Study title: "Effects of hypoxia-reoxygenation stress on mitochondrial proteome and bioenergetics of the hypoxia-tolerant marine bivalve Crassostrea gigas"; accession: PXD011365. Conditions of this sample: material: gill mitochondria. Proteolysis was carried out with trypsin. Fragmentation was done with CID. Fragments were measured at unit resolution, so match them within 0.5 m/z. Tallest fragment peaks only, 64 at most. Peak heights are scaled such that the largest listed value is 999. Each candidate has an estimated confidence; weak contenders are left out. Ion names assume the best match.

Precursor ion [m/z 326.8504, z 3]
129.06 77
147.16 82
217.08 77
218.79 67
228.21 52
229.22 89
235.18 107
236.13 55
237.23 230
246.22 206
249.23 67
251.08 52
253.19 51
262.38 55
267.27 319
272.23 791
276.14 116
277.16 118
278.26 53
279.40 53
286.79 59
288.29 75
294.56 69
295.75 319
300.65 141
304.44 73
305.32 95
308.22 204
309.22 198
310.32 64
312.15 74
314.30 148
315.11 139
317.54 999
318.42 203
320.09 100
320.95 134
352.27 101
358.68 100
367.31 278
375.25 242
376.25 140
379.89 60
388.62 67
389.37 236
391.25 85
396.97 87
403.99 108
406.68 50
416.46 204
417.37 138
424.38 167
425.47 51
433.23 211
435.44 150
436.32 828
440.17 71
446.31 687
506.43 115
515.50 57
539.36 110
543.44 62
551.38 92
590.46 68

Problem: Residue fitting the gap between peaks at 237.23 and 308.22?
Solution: Observed difference: 70.99. Matching residue: alanine (A). Residue mass: 71.04.

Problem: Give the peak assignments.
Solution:
y1 +K: 147.16
y2 +E: 276.14
y3 +L: 389.37
y4 +G: 446.31
y5 +P: 543.44
y5++: 272.23
y6++ +G: 300.65
b2 +VH: 237.23
b3 +A: 308.22
b5 +AG: 436.32
b5++: 218.79
b6++ +P: 267.27
b7 +G: 590.46
b7++: 295.75
b8++ +L: 352.27
parent-H2O+++: 320.95

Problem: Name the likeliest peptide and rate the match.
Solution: VHAAGPGLEK (99%)

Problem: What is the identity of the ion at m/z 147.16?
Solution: The peak at m/z 147.16 is the ion y1, which here means the last residue (K), charge 1+.

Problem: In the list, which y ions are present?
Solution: y1, y2, y3, y4, y5 and y6.